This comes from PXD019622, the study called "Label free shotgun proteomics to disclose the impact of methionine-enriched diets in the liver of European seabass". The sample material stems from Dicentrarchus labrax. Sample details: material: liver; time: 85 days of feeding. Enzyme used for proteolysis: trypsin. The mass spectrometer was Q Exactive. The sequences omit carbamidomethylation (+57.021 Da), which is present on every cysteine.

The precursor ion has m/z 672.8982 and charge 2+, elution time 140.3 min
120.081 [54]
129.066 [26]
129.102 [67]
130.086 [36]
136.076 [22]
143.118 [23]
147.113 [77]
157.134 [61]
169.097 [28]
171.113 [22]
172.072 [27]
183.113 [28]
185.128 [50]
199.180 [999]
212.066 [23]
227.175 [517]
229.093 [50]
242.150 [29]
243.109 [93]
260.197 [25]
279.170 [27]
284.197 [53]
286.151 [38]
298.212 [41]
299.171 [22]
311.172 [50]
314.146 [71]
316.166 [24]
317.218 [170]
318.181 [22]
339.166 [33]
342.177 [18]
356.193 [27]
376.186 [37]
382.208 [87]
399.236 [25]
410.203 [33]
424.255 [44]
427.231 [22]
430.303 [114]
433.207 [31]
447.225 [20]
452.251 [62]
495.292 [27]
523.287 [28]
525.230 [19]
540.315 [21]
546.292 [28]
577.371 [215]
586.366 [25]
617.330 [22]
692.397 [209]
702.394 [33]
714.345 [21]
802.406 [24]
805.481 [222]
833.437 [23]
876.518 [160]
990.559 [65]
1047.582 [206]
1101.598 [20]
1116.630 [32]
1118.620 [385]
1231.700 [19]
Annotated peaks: F immonium = 120.081, internal AG = 129.066, y1-H2O = 129.102, y1-NH3 = 130.086, internal LG-CO = 143.118, y1 = 147.113, internal LA-CO = 157.134, internal LG = 171.113, internal GN = 172.072, internal LA = 185.128, a2 = 199.180, b2 = 227.175, internal LAG = 242.150, internal AGN = 243.109, y2 = 260.197, internal LGL = 284.197, b3 = 298.212, internal NAL = 299.171, internal AGNA = 314.146, y3 = 317.218, internal FLG = 318.181, internal LAGN = 356.193, internal LDF = 376.186, y4 = 430.303, internal DFLG = 433.207, internal ALDF = 447.225, b5-NH3 = 452.251, b6-NH3 = 523.287, b6 = 540.315, y5 = 577.371, y6 = 692.397, y7 = 805.481, y8 = 876.518, y9 = 990.559, y10 = 1047.582, y11-NH3 = 1101.598, y11 = 1118.620, y12 = 1231.700
Assignment: LLAGNALDFLGLK - 99%
Mods: none
Chemical formula: C63H105N15O17
Precursor error: +0.4 ppm
Matched intensity: 84%
Backbone bonds with an ion: 12 of 12
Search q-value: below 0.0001
Order not shown by the fragments: none